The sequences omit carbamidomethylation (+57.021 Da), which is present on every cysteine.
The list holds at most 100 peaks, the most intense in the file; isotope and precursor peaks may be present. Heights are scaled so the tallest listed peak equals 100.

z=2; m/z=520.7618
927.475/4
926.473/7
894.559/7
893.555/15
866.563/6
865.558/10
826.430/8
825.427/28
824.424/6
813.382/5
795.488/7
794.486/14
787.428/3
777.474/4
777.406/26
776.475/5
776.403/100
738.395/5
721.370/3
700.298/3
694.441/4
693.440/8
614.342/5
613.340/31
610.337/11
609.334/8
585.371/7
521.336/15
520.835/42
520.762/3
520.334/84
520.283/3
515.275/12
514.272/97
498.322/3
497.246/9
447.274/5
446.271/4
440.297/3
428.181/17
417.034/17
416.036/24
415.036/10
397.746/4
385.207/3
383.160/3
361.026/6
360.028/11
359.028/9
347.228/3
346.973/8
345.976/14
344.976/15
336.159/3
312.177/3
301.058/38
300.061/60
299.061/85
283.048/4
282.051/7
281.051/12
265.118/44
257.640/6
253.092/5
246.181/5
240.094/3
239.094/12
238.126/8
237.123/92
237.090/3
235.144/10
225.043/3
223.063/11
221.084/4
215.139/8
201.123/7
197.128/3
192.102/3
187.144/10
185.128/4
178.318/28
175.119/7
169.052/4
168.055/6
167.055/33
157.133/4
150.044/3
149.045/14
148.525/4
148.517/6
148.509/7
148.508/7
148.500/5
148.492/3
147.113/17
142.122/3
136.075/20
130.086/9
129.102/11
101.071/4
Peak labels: 776.403: y6, 514.272: y4, 237.123: a2, 265.118: b2, 613.340: y5, 777.406: y6 13C, 136.075: imm(Y), 428.181: b3, 515.275: y4 13C, 497.246: y4-17, 238.126: a2 13C, 175.119: y1, 257.640: y4^2+, 614.342: y5 13C, 101.071: imm(Q), 520.762: prec^2+
Proposed peptide: TYYVPQNR, 90%
PTMs: none
Chemical formula: C47H69N13O14
Matched intensity: 34%
Observed mass: 1039.509 Da
Residues the ladder does not order: T1-Y2, P5-N7

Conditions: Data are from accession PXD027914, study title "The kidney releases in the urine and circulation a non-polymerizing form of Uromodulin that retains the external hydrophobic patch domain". Experimental condition: organism: Homo sapiens; method: Orbitrap Fusion Lumos, trypsin digest, EThcD. The peptides result from digestion with trypsin. Fragmentation mode: HCD.